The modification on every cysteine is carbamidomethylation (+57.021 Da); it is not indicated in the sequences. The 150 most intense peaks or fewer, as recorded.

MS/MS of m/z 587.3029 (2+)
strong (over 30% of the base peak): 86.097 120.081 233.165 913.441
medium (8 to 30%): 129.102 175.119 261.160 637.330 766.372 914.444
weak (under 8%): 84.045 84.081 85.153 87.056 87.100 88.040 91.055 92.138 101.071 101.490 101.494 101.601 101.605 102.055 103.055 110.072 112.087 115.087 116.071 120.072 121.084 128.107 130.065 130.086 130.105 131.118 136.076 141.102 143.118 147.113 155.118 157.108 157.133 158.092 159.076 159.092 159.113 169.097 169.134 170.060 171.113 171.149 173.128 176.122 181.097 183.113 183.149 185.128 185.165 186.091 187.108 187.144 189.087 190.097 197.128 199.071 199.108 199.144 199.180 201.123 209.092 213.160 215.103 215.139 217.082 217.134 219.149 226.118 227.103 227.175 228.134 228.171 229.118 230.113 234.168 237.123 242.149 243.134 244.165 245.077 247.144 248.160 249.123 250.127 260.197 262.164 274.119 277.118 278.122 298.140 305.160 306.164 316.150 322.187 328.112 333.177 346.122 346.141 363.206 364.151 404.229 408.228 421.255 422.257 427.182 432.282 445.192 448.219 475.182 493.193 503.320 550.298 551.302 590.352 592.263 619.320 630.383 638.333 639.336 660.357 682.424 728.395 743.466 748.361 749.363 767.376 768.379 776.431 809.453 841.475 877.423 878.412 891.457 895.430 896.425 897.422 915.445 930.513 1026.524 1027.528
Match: FLFESEVFR
Posterior probability: 0.99
Alternative assignments: nothing close
Theoretical neutral mass: 1172.5866 Da; Error: +3.9 ppm; Intensity explained: 81%; Protein: Oligoendopeptidase F (COPRO5265_0395, B5Y7L4); Position in protein: 452-460; Protein's organism: Coprothermobacter proteolyticus; Residues whose order the peaks leave open: none
Assignments:
84.05: imm E-H2O
86.10: imm L/I
87.10: imm L/I 13C
102.06: imm E
112.09: imm R-NH3
120.08: imm F
121.08: imm F 13C
157.11: y(1)-H2O+
158.09: y(1)-NH3+
175.12: y(1)+
176.12: y(1)+ 13C
189.09: internal-ES-CO
199.07: internal-ES-H2O
201.12: internal-EV-CO
217.08: internal-ES
219.15: internal-VF-CO
229.12: internal-EV
233.17: a(2)+
234.17: a(2)+ 13C
247.14: internal-VF
249.12: internal-FE-CO
250.13: internal-FE-CO 13C
261.16: b(2)+
262.16: b(2)+ 13C
277.12: internal-FE
278.12: internal-FE 13C
298.14: internal-SEV-H2O
305.16: y(2)-NH3+
306.16: y(2)-NH3+ 13C
316.15: internal-SEV
322.19: y(2)+
328.11: internal-ESE-H2O
346.12: internal-ESE
346.14: internal-FES-H2O
364.15: internal-FES
404.23: y(3)-NH3+
408.23: b(3)+
421.26: y(3)+
422.26: y(3)+ 13C
445.19: internal-ESEV
448.22: y(7)-H2O++
493.19: internal-FESE
550.30: y(4)+
551.30: y(4)+ 13C
619.32: y(5)-H2O+
637.33: y(5)+
638.33: y(5)+ 13C
639.34: y(5)+ 13C2
748.36: y(6)-H2O+
749.36: y(6)-H2O+ 13C
766.37: y(6)+
767.38: y(6)+ 13C
768.38: y(6)+ 13C2
895.43: y(7)-H2O+
913.44: y(7)+
914.44: y(7)+ 13C
915.45: y(7)+ 13C2
1026.52: y(8)+
1027.53: y(8)+ 13C

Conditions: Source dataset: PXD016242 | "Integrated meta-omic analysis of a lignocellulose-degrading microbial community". Conditions of this sample: organism: SEM1b microbial consortium (Ruminiclostridium thermocellum, Coprothermobacter proteolyticus, Methanothermobacter thermautotrophicus and others); material: cells from culture; medium: spruce cellulose medium; time: 23 h. The peptides come from proteins digested with trypsin. Recorded with HCD fragmentation (instrument: Q Exactive).